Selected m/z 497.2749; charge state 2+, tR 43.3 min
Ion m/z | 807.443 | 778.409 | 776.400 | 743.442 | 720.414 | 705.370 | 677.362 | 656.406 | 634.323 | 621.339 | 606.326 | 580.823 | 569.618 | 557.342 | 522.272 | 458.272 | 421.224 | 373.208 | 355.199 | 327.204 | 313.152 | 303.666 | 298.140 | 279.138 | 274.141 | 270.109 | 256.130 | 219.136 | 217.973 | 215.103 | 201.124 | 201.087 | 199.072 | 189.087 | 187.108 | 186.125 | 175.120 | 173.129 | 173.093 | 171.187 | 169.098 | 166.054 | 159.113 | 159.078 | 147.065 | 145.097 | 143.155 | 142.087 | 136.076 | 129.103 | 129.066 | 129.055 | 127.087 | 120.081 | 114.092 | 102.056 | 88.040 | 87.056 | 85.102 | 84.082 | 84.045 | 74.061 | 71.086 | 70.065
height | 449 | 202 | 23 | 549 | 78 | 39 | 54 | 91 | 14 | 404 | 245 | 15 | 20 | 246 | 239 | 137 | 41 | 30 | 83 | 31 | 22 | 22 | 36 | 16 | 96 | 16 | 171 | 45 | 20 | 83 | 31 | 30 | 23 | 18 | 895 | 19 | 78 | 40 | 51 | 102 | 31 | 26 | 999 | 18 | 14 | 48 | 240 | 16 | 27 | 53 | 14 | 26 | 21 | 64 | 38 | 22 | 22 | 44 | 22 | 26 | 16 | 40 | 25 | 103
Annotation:
- 175.120: y_1
- 421.224: y_3
- 522.272: y_4
- 621.339: y_5
- 720.414: y_6
- 807.443: y_7
- 187.108: b_2
- 274.141: b_3
- 373.208: b_4
- 458.272: y_4-CH4SO
- 557.342: y_5-CH4SO
- 656.406: y_6-CH4SO
- 743.442: y_7-CH4SO
- 169.098: b_2-H2O
- 256.130: b_3-H2O
- 355.199: b_4-H2O
- 159.113: a_2
- 173.129: internal VT-CO
- 201.124: internal VT
- 74.061: immonium T
Peptide candidates:
#1 SVSVVTVM[Oxidation]R	0.99
Mods: oxidation on M8; Formula: C41H76N12O14S; Calculated mass: 992.5325 Da; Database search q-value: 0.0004; Precursor neutral mass: 992.535 Da

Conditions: The sample material stems from Homo sapiens. Conditions of this sample: extract: MHC class I immunoprecipitated peptides. Which protease was used? None; the peptides were measured undigested. Instrument = orbitrap.